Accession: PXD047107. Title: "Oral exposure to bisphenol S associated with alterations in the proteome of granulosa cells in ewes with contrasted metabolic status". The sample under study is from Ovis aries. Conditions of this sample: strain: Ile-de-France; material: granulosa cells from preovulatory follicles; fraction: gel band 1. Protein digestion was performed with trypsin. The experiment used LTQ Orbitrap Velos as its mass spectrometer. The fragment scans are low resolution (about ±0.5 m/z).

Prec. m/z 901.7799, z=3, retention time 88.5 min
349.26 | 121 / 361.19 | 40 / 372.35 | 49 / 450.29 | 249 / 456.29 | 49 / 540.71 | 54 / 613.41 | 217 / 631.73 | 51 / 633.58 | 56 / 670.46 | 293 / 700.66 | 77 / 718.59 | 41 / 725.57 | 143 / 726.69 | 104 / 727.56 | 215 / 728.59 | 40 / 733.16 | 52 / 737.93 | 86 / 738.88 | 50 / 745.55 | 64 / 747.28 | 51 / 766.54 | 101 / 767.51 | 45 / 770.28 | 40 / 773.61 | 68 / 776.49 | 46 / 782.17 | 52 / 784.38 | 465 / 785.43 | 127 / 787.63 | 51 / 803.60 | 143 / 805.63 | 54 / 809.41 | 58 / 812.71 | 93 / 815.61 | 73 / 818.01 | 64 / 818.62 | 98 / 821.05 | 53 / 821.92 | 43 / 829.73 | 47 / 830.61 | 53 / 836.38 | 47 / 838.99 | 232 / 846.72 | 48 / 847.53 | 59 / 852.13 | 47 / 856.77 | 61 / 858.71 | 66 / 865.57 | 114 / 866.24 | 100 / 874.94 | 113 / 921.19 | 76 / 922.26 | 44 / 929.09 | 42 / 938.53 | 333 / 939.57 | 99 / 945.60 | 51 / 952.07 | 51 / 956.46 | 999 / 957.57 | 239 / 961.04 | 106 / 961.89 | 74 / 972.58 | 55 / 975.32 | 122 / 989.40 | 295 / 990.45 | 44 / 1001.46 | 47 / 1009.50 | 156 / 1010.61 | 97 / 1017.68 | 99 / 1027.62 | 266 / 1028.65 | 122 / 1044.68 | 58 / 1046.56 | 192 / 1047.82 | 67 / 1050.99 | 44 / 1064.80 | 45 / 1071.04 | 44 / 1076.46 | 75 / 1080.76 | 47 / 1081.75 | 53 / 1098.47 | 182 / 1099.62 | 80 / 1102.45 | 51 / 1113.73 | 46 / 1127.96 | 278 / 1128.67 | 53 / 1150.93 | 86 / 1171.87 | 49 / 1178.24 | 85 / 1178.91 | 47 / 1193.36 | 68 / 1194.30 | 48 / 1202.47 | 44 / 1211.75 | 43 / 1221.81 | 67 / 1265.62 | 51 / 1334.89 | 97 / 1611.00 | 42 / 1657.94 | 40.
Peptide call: ASTSPDRVFFLLSALAAGDGGGYTC[Carbamidomethyl]R[Methyl], probable
Mods: carbamidomethylation on C25 and methylation on R26
Monoisotopic mass: 2702.3122 Da
Backbone bonds with an ion: 13 of 25
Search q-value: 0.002
Precursor neutral mass: 2702.318 Da
Residues whose order the peaks leave open: A1-V8, F9-L11, S13-A14, G18-D19, C25-R26
Peak assignments: y2 = 349.26 | y3 = 450.29 | y4 = 613.41 | y5 = 670.46 | y6 = 727.56 | y6 M+1 = 728.59 | b14-H2O²⁺ = 737.93 | y7-H2O = 766.54 | y7-H2O M+1 = 767.51 | y7 = 784.38 | y7 M+1 = 785.43 | b15²⁺ = 803.60 | b16²⁺ = 838.99 | b17-H2O²⁺ = 865.57 | b17²⁺ = 874.94 | y9-H2O = 938.53 | y9-H2O M+1 = 939.57 | y18²⁺ = 945.60 | y9 = 956.46 | y9 M+1 = 957.57 | b20²⁺ = 989.40 | y10-H2O = 1009.50 | y10-H2O M+1 = 1010.61 | b21²⁺ = 1017.68 | y10 = 1027.62 | y10 M+1 = 1028.65 | y11 = 1098.47 | y11 M+1 = 1099.62 | b23²⁺ = 1127.96 | b24²⁺ = 1178.24 | y12 = 1211.75 | b11 = 1221.81 | b12 = 1334.89